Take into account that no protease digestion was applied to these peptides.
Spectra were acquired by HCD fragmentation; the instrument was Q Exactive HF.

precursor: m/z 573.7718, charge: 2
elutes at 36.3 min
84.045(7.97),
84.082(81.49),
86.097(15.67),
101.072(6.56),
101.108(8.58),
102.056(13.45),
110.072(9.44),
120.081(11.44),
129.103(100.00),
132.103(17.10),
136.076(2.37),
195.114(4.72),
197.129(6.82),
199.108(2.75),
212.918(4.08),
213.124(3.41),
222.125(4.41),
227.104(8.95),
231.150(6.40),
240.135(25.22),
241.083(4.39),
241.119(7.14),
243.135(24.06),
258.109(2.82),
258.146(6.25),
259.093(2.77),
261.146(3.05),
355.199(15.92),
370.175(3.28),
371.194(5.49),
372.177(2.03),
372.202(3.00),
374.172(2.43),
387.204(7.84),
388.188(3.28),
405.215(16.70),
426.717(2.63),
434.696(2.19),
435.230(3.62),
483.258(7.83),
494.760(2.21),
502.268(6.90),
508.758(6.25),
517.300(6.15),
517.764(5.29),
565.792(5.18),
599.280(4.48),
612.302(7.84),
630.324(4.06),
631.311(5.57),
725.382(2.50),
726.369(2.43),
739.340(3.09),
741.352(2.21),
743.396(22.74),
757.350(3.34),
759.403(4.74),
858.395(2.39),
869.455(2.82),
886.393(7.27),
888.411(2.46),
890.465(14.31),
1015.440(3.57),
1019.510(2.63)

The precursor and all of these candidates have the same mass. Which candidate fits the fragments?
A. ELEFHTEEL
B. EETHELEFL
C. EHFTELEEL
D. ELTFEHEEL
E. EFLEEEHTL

Answer: A

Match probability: 98%
Fragment annotation: {"132.10": "y1", "261.15": "y2", "388.19": "y6++", "243.14": "b2", "372.18": "b3", "757.35": "b6", "886.39": "b7", "1015.44": "b8", "739.34": "b6-H2O", "370.18": "b6-H2O++", "434.70": "b7-H2O++", "102.06": "a1", "84.05": "immonium E-H2O", "86.10": "immonium L/I", "110.07": "immonium H", "120.08": "immonium F"}
Further peaks fit a co-eluting peptide: KEFPEKQEL, 2+, precursor 574.31. Ions: b2 258.15, b3 405.22, b4 502.27, y4 517.30, b5 631.31, y6 743.40, b6 759.40, y7 890.47, y8 1019.51